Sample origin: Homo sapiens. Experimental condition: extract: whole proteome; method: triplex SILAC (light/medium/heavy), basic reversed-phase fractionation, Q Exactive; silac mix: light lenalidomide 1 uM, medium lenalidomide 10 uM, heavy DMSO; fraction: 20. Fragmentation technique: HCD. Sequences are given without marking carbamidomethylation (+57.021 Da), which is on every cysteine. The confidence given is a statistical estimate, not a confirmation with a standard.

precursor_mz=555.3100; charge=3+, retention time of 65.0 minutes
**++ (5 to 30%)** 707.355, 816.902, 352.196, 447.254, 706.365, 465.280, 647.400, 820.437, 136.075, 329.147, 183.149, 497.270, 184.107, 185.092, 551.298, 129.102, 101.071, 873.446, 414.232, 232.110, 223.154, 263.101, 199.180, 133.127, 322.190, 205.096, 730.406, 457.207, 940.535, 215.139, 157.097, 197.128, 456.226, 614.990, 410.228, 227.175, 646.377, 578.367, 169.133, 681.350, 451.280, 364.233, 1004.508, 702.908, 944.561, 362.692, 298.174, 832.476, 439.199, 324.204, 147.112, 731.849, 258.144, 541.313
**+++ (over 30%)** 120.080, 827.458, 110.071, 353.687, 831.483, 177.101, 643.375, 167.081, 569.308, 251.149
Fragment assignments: a1 101.071; imm. H 110.071; y1-H2O 129.102; y1 147.112; internal PS-CO 157.097; internal PS-H2O 167.081; internal PV-CO 169.133; internal PS 185.092; internal PV 197.128; internal IT 215.139; internal IH-CO 223.154; a2 232.110; internal IH 251.149; y2-NH3 258.144; internal LPS 298.174; y6^2+ 322.190; internal TIH 352.196; b6-H2O^2+ 353.687; b6^2+ 362.692; internal IHL 364.233; b7-H2O^2+ 410.228; y8^2+ 414.232; y4 447.254; b4-H2O 456.226; b4-NH3 457.207; internal ITIH 465.280; internal PVTAQ 497.270; b5-H2O 569.308; y6 643.375; y13^2+ 702.908; b6-H2O 706.365; b6-NH3 707.355; y7 730.406; b7-NH3 820.437; y8 827.458; y9 940.535
Peptide: QMITIHLPSPVTAQK
Confidence in the match: 99%
Lower-ranked matches: none
Mods: none; Calculated monoisotopic mass: 1662.9127 Da; Backbone bonds with an ion: 7 of 14; Organism: Homo sapiens